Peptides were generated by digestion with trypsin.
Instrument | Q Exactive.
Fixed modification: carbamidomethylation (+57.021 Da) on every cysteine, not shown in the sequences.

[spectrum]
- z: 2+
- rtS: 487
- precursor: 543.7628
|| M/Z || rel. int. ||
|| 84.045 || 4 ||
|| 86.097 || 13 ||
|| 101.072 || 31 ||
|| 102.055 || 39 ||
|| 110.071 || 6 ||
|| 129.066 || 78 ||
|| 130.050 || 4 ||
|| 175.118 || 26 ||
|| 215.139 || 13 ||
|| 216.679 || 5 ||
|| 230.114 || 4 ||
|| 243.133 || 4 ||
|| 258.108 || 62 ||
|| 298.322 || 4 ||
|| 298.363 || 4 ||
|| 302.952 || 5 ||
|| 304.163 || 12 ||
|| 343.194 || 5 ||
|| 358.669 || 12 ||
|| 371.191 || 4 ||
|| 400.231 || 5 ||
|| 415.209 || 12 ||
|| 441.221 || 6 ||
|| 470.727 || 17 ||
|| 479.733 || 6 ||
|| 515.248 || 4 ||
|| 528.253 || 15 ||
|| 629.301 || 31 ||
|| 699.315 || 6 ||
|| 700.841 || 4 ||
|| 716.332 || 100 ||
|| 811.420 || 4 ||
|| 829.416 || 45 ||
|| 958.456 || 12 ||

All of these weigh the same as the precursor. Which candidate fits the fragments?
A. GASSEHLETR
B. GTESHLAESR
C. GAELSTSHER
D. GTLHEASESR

Option C, GAELSTSHER.

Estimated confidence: 99%
Peak annotations: y1 (175.118) | y2 (304.163) | y3 (441.221) | y4 (528.253) | y5 (629.301) | y6 (716.332) | y6++ (358.669) | y7 (829.416) | y7++ (415.209) | y8 (958.456) | y8++ (479.733) | y9++ (515.248) | b2 (129.066) | b3 (258.108) | b4 (371.191) | y8-H2O++ (470.727) | a2 (101.072) | a3 (230.114) | int EL-CO (215.139) | int EL (243.133) | immonium E-H2O (84.045) | immonium L/I (86.097) | immonium E (102.055) | immonium H (110.071)